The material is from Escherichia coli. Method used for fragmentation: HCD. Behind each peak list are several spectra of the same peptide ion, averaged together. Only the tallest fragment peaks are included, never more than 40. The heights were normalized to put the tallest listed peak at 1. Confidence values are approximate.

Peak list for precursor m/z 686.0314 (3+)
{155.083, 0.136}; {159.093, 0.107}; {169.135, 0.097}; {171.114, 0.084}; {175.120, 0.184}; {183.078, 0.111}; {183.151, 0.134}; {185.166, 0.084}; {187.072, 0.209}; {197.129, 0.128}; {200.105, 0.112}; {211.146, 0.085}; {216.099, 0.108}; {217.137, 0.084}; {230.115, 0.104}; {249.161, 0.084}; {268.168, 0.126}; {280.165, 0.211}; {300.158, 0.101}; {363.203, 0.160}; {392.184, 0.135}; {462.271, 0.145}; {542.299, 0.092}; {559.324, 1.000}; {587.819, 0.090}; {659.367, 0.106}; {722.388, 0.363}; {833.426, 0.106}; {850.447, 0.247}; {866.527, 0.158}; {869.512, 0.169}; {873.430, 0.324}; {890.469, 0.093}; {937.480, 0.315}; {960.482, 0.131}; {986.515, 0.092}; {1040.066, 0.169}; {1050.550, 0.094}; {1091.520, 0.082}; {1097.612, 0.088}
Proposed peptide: RVAPITLDVMWDHFLSR
ID confidence: 0.90
Close rivals: none found
Share of listed intensity explained: 12%
Backbone bonds with an ion: 5 of 16
Source protein: Acyl carrier protein phosphodiesterase (acpH, P21515)
Explained peaks: y1 (175.120); b8 (866.527); y7 (960.482); Imm-W (159.093); y5 (659.367); y8 (1091.520)